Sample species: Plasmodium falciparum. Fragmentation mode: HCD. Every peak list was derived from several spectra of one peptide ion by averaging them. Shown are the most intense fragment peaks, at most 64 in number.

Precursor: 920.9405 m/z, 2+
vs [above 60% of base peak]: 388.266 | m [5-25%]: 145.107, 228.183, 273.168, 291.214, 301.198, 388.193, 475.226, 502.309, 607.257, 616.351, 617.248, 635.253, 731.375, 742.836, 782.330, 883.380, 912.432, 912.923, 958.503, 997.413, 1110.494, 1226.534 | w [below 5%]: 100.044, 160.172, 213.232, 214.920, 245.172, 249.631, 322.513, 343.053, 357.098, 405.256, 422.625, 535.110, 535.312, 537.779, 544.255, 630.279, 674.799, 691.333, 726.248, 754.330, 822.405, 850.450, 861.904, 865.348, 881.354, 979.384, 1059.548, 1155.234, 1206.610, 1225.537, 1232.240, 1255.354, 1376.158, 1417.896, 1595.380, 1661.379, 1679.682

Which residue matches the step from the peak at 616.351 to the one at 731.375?
The spacing comes out at 115.024. That corresponds to aspartate (D), residue mass 115.027.

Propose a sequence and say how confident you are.
[iTRAQ4plex]-QDSC[Carbamidomethyl]FTNIDNNPK[iTRAQ4plex] [99%]

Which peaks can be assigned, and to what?
291.214 -> y(1); 388.266 -> y(2); 502.309 -> y(3); 616.351 -> y(4); 731.375 -> y(5); 958.503 -> y(7); 1059.548 -> y(8); 1206.610 -> y(9); 273.168 -> b(1); 388.193 -> b(2); 475.226 -> b(3); 635.253 -> b(4); 782.330 -> b(5); 883.380 -> b(6); 997.413 -> b(7); 1110.494 -> b(8); 1225.537 -> b(9); 617.248 -> b(4)-18; 865.348 -> b(6)-18; 245.172 -> a(1); 607.257 -> a(4); 754.330 -> a(5); 912.432 -> parent-17^2+; 145.107 -> tag ion; 912.923 -> parent-17^2+ isotope; 1226.534 -> b(9) isotope

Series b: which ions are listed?
b1, b2, b3, b4, b5, b6, b7, b8 and b9.

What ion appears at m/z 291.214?
m/z 291.214 represents y(1), namely the last residue (K), charge 1+.

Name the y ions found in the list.
y1, y2, y3, y4, y5, y7, y8 and y9.